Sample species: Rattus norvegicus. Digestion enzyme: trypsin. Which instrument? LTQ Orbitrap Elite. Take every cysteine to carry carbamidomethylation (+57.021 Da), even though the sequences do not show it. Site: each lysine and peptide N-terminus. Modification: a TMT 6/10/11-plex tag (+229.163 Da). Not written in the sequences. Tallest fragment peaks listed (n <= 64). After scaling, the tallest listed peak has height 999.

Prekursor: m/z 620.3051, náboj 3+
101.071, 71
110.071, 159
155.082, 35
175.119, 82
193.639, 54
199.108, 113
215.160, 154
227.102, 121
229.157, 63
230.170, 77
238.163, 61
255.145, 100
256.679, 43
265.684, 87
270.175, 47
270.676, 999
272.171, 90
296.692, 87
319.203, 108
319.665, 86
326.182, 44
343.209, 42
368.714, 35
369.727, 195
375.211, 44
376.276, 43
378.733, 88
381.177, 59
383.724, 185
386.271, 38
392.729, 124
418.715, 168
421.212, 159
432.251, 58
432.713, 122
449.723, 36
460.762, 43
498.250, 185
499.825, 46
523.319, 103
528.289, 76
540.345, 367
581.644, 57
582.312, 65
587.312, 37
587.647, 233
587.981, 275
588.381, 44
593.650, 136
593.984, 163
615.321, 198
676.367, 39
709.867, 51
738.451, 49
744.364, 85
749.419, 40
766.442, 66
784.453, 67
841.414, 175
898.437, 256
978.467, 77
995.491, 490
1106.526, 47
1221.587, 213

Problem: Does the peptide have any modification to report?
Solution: Yes, specifically phosphorylation on T3.

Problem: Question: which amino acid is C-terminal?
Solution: R, that is, arginine.

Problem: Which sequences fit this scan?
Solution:
* RAT(+79.97)PEPGPESGQAPR (99%)

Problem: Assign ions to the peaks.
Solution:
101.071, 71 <imm Q>
110.071, 159 <?>
155.082, 35 <int PG>
175.119, 82 <y1>
193.639, 54 <b1²⁺>
199.108, 113 <int PE-CO>
215.160, 154 <?>
227.102, 121 <int PE>
229.157, 63 <b2²⁺>
230.170, 77 <whole tag>
238.163, 61 <?>
255.145, 100 <y2-NH3>
256.679, 43 <?>
265.684, 87 <?>
270.175, 47 <?>
270.676, 999 <b3-H3PO4²⁺>
272.171, 90 <y2>
296.692, 87 <?>
319.203, 108 <b4-H3PO4²⁺>
319.665, 86 <b3²⁺>
326.182, 44 <y3-NH3>
343.209, 42 <y3>
368.714, 35 <?>
369.727, 195 <?>
375.211, 44 <?>
376.276, 43 <?>
378.733, 88 <?>
381.177, 59 <int PEPG>
383.724, 185 <b5-H3PO4²⁺>
386.271, 38 <b1>
392.729, 124 <?>
418.715, 168 <?>
421.212, 159 <y8²⁺>
432.251, 58 <b6-H3PO4²⁺>
432.713, 122 <b5²⁺>
449.723, 36 <y9²⁺>
460.762, 43 <b7-H3PO4²⁺>
498.250, 185 <y10²⁺>
499.825, 46 <?>
523.319, 103 <?>
528.289, 76 <y5>
540.345, 367 <b3-H3PO4>
581.644, 57 <?>
582.312, 65 <?>
587.312, 37 <?>
587.647, 233 <precursor-H3PO4³⁺>
587.981, 275 <precursor-H3PO4³⁺ M+1>
588.381, 44 <?>
593.650, 136 <?>
593.984, 163 <?>
615.321, 198 <y6>
676.367, 39 <?>
709.867, 51 <b12-H3PO4²⁺>
738.451, 49 <?>
744.364, 85 <y7>
749.419, 40 <?>
766.442, 66 <b5-H3PO4>
784.453, 67 <?>
841.414, 175 <y8>
898.437, 256 <y9>
978.467, 77 <y10-NH3>
995.491, 490 <y10>
1106.526, 47 <y11-H2O>
1221.587, 213 <y12>